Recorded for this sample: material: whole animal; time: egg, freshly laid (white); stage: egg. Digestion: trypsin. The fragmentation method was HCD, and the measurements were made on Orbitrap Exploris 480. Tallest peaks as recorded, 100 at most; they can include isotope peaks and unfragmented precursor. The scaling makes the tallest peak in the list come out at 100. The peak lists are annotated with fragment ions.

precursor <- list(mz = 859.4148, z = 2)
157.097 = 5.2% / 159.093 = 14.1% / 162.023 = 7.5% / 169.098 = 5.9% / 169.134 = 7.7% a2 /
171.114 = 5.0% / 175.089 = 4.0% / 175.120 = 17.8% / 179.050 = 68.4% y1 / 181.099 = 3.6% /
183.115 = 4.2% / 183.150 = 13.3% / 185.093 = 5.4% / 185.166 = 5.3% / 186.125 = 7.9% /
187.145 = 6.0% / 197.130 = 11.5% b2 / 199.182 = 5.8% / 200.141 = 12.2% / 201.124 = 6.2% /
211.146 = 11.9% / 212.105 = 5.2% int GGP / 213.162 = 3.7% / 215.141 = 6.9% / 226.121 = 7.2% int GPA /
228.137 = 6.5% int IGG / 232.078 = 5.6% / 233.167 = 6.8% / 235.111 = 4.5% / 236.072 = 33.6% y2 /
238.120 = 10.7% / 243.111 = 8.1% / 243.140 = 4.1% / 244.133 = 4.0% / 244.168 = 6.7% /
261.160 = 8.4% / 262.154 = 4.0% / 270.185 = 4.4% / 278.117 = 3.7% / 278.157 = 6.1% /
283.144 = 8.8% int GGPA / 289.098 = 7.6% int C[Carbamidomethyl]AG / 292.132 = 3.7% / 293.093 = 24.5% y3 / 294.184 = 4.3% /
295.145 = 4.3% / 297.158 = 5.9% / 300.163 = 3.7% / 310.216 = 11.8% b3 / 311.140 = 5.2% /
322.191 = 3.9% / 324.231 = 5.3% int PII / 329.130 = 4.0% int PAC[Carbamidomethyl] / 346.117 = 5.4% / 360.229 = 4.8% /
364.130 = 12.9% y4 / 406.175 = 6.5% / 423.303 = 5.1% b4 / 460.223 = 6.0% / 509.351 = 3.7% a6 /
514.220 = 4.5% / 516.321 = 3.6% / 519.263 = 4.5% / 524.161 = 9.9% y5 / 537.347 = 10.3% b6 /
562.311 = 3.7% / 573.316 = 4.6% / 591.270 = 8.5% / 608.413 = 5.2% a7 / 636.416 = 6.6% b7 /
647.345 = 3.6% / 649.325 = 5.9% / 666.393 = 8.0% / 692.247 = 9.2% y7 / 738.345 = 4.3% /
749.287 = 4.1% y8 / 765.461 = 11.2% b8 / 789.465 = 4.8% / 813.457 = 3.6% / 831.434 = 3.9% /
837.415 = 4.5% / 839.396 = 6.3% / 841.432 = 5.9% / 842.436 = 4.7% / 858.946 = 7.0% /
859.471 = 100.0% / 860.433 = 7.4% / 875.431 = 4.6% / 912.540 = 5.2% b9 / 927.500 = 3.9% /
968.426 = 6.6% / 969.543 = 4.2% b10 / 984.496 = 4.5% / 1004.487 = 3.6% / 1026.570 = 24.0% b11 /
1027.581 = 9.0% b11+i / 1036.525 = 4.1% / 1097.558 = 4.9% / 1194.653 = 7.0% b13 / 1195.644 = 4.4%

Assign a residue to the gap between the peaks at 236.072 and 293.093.
The two peaks differ by 57.021; this matches glycine (G), residue mass 57.021.

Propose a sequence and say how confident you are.
  VPIIGGVEFGGPAC[Carbamidomethyl]AGGC[Carbamidomethyl] | 0.99

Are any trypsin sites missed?
No site was missed.